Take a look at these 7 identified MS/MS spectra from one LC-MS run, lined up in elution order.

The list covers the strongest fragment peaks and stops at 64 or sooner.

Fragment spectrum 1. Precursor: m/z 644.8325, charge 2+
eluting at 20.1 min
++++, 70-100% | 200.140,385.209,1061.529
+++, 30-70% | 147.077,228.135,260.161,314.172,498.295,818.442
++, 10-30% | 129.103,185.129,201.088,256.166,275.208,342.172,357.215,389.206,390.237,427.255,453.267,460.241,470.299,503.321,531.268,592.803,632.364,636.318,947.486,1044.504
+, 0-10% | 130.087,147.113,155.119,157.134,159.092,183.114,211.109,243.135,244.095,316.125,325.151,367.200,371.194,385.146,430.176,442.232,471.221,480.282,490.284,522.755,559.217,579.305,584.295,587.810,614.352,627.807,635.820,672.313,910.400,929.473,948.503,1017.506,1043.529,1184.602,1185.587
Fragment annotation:
  147.113 y1
  275.208 y2
  390.237 y3
  503.321 y4
  632.364 y5
  818.442 y6
  947.486 y7
  1061.529 y8
  531.268 y8++
  587.810 y9++
  228.135 b2
  471.221 b4
  129.103 y1-H2O
  130.087 y1-NH3
  614.352 y5-H2O
  929.473 y7-H2O
  1044.504 y8-NH3
  522.755 y8-NH3++
  211.109 b2-NH3
  325.151 b3-NH3
  200.140 a2
  636.318 prec-NH3++
  243.135 int(EI)
  244.095 int(NE)
  357.215 int(IDK)
  430.176 int(NEW)
  559.217 int(NEWE)
  159.092 Imm-W
Candidate: NLNEWEIDKK [very strong]
Chemical formula: C57H89N15O19; Observed mass: 1287.650 Da

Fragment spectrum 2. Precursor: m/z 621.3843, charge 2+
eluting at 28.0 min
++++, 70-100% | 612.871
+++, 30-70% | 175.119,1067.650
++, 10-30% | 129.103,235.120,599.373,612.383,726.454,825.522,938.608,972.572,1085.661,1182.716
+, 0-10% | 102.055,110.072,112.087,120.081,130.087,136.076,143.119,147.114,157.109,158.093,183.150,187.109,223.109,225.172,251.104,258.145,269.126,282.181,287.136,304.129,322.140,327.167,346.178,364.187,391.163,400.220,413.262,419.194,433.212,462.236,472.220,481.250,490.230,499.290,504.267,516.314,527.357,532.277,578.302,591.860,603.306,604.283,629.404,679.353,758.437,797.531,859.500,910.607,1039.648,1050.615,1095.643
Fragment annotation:
  175.119 y1
  516.314 y4
  629.404 y5
  758.437 y6
  859.500 y7
  972.572 y8
  1085.661 y9
  726.454 b6
  825.522 b7
  413.262 b7++
  938.608 b8
  1067.650 b9
  157.109 y1-H2O
  158.093 y1-NH3
  287.136 y2-NH3
  400.220 y3-NH3
  499.290 y4-NH3
  1050.615 b9-NH3
  797.531 a7
  910.607 a8
  1039.648 a9
  612.383 prec-H2O++
  612.871 prec-NH3++
  102.055 Imm-E
  112.087 Imm-R-NH3
Candidate: RLLTEIVLER [very strong]
Chemical formula: C55H100N16O16; Observed mass: 1240.754 Da

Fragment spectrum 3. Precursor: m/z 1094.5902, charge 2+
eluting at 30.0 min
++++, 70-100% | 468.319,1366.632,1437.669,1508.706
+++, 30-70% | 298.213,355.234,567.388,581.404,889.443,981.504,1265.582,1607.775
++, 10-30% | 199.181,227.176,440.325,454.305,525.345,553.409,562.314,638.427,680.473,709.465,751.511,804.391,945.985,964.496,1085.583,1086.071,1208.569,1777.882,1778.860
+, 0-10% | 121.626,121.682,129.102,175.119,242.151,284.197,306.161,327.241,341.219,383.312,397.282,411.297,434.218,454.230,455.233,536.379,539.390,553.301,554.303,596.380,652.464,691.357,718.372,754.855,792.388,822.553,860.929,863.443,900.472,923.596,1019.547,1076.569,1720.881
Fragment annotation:
  175.119 y1
  306.161 y2
  434.218 y3
  562.314 y4
  691.357 y5
  863.443 y7
  964.496 y8
  1208.569 y10
  1265.582 y11
  1366.632 y12
  1437.669 y13
  1508.706 y14
  754.855 y14++
  1607.775 y15
  804.391 y15++
  860.929 y16++
  1777.882 y17
  889.443 y17++
  945.985 y18++
  981.504 y19++
  227.176 b2
  298.213 b3
  411.297 b4
  468.319 b5
  581.404 b6
  680.473 b7
  751.511 b8
  822.553 b9
  923.596 b10
  199.181 a2
  440.325 a5
  553.409 a6
  1085.583 prec-H2O++
  1086.071 prec-NH3++
  242.151 int(AIG)
  284.197 int(IGI)
  341.219 int(GIVA)
  355.234 int(IAIG)
Candidate: LIAIGIVAATGDETATEKQMR [very strong]
Chemical formula: C93H162N26O32S; Observed mass: 2187.166 Da

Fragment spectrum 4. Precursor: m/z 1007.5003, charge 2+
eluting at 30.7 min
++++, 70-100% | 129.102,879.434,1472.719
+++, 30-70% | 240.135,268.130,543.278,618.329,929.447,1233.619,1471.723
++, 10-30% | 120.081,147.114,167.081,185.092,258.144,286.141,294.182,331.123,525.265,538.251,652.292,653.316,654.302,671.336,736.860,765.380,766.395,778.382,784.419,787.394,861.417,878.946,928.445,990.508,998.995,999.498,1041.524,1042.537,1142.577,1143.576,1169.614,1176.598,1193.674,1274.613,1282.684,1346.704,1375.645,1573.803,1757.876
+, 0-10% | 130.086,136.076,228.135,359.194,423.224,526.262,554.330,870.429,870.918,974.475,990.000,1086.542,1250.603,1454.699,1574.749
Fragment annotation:
  147.114 y1
  294.182 y2
  423.224 y3
  538.251 y4
  652.292 y5
  765.380 y6
  928.445 y7
  1041.524 y8
  1142.577 y9
  1471.723 y12
  258.144 b2
  543.278 b5
  1086.542 b10
  129.102 y1-H2O
  130.086 y1-NH3
  1454.699 y12-NH3
  778.382 y13-NH3++
  240.135 b2-H2O
  525.265 b5-H2O
  1574.749 b14-NH3
  787.394 b14-H2O++
  998.995 prec-NH3++
  268.130 int(PST-H2O)
  286.141 int(PST)
  120.081 Imm-F
  136.076 Imm-Y
  999.498 prec-NH3++ isotope
Candidate: KEPSTPTMTIYLNDEFK [very strong]
Chemical formula: C90H140N20O30S; Observed mass: 2012.986 Da

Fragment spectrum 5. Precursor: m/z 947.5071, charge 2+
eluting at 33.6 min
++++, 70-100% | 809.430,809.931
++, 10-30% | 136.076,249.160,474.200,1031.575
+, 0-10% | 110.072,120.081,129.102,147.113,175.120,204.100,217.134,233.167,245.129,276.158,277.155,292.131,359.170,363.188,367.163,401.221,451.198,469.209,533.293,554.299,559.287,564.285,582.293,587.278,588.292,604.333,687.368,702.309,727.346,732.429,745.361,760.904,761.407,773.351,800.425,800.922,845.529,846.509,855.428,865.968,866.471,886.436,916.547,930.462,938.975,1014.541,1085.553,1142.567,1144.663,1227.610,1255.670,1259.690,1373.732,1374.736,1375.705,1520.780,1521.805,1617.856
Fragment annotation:
  147.113 y1
  276.158 y2
  363.188 y3
  533.293 y5
  604.333 y6
  732.429 y7
  916.547 y9
  1031.575 y10
  1144.663 y11
  1259.690 y12
  1373.732 y13
  687.368 y13++
  760.904 y14++
  1617.856 y15
  809.430 y15++
  865.968 y16++
  277.155 b2
  809.931 b15++
  129.102 y1-H2O
  1014.541 y10-NH3
  800.425 y15-H2O++
  800.922 b15-H2O++
  249.160 a2
  217.134 int(PF-CO)
  245.129 int(PF)
  359.170 int(PFN)
  474.200 int(PFND)
  702.309 int(PFNDID)
  120.081 Imm-F
  136.076 Imm-Y
  761.407 y14++ isotope
  866.471 y16++ isotope
  1374.736 y13 isotope
Candidate: YIPFNDIDALKAGISEK [very strong]
Chemical formula: C87H136N20O27; Observed mass: 1893.000 Da

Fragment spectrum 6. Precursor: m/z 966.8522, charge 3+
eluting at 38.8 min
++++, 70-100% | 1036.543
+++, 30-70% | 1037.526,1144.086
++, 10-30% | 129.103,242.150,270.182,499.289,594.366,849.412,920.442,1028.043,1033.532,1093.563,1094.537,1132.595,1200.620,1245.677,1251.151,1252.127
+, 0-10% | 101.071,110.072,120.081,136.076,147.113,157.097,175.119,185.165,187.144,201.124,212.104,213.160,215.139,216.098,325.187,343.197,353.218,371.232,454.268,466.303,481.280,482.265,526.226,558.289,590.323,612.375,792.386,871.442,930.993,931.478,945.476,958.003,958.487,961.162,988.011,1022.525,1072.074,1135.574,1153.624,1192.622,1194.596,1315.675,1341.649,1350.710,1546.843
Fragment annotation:
  147.113 y1
  590.323 y5
  792.386 y7
  849.412 y8
  920.442 y9
  1033.532 y10
  1132.595 y11
  1245.677 y12
  1546.843 y15
  930.993 y18++
  988.011 y19++
  1036.543 y20++
  1093.563 y21++
  1144.086 y22++
  1200.620 y23++
  1251.151 y24++
  157.097 b2
  270.182 b3
  499.289 b5
  612.375 b6
  558.289 y11-NH3++
  481.280 b5-H2O
  482.265 b5-NH3
  594.366 b6-H2O
  1135.574 b11-NH3
  129.103 a2
  961.162 prec-NH3+++
  185.165 int(VI-CO)
  187.144 int(TI-CO)
  212.104 int(NP)
  213.160 int(VI)
  215.139 int(TI)
  216.098 int(TN)
  242.150 int(IQ)
  325.187 int(IQT-H2O)
  343.197 int(IQT)
  526.226 int(PNNAE)
  101.071 Imm-Q
Candidate: GVIQTITNPNNAESTILVLAGSDREGTK [very strong]
Chemical formula: C122H208N36O45; Observed mass: 2897.535 Da

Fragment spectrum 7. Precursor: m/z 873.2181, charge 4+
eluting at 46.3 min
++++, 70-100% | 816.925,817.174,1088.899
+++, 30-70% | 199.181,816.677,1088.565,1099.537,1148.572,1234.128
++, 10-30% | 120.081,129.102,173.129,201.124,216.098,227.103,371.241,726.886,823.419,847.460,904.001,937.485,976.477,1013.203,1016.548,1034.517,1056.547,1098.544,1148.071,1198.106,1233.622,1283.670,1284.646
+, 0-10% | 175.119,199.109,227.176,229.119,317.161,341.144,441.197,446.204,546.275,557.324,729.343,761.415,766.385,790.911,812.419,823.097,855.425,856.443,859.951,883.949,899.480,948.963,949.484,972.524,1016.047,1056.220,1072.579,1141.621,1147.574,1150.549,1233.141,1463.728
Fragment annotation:
  175.119 y1
  726.886 y12++
  790.911 y13++
  847.460 y14++
  904.001 y15++
  972.524 y16++
  1016.047 y17++
  1072.579 y18++
  823.097 y20+++
  937.485 y23+++
  1013.203 y25+++
  1056.220 y26+++
  1088.565 y27+++
  816.677 y27++++
  227.176 b2
  1198.106 b20-NH3++
  1233.141 b21-H2O++
  1233.622 b21-NH3++
  199.181 a2
  341.144 int(PEN)
  446.204 int(PYNA)
  816.925 y27++++ isotope
  817.174 y27++++ 2nd isotope
  1016.548 y17++ isotope
  1056.547 y26+++ isotope
  1088.899 y27+++ isotope
  1234.128 b21-NH3++ isotope
Candidate: LIPENLDDLWHLSHIIQPYNAIYAVTERR [strong]
Chemical formula: C160H245N43O45; Observed mass: 3488.843 Da

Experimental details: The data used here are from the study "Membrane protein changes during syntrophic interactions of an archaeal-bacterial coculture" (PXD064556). Organisms in this study: Nitratidesulfovibrio vulgaris str. Hildenborough and Methanococcus maripaludis S2. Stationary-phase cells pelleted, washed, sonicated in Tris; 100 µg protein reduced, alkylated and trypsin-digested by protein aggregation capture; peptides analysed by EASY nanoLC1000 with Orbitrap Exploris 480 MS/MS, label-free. Recorded for this sample: treatment: monoculture; material: whole cells; medium: CCMA medium, anaerobic, 37 °C; time: stationary phase. Cleaved with trypsin. Spectra were acquired by HCD fragmentation; the instrument was Orbitrap Exploris 480.